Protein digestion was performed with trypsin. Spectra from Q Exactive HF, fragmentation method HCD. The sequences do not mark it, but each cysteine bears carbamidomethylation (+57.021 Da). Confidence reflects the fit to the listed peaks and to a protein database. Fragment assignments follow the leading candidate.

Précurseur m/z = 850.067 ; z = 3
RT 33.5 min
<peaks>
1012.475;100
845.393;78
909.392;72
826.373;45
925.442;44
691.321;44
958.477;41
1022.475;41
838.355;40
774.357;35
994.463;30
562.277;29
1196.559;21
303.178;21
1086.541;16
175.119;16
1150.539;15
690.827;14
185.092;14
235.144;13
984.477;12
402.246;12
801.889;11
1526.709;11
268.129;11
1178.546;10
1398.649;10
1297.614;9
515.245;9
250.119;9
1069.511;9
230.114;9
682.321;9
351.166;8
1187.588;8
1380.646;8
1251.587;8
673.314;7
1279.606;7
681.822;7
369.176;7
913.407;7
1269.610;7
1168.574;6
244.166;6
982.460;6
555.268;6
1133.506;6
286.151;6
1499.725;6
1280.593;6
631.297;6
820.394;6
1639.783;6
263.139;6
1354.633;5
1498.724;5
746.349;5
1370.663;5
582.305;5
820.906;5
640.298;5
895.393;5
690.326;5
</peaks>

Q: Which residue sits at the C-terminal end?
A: Arginine, i.e. R.

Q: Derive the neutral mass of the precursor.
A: Computed: 2547.179 Da. Method: (m/z − 1.00728) × 3.

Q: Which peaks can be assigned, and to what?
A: y1+ (175.12), SP internal (185.09), TQ internal (230.11), a2+ (235.14), b2+ (263.14), y2-NH3+ (286.15), y2+ (303.18), y3+ (402.25), PSTTQ internal (515.25), b9++ (555.27), y4+ (562.28), b4+ (582.31), b11-H2O++ (640.30), y5-H2O+ (673.31), b12-H2O++ (690.83), y5+ (691.32), y6-CH4SO+ (774.36), b6+ (826.37), y6+ (838.36), y7-CH4SO+ (845.39), y7+ (909.39), b7+ (925.44), y8-CH4SO+ (958.48), a8+ (984.48), b8-H2O+ (994.46), b8+ (1012.48), y8+ (1022.48), y9-CH4SO+ (1086.54), y9-NH3+ (1133.51), y9+ (1150.54), b10-H2O+ (1178.55), y10-CH4SO+ (1187.59), b10+ (1196.56), y10+ (1251.59), a11+ (1269.61), b11-H2O+ (1279.61), b11+ (1297.61), a12+ (1370.66), b12-H2O+ (1380.65), b12+ (1398.65), a13+ (1498.72), a13+ 13C (1499.73), b13+ (1526.71), b14+ (1639.78)

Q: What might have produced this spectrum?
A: VYYREDVSPSTTQLAM[+15.9949]ECVQR [confident, 99%]

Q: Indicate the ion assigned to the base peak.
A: Ion: b8+. m/z: 1012.475. Corresponds to the first 8 residues (VYYREDVS), charge 1+.

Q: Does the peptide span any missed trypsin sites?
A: Missed after R4; count 1.

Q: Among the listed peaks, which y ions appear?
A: y1, y2, y3, y4, y5, y6, y7, y8, y9 and y10.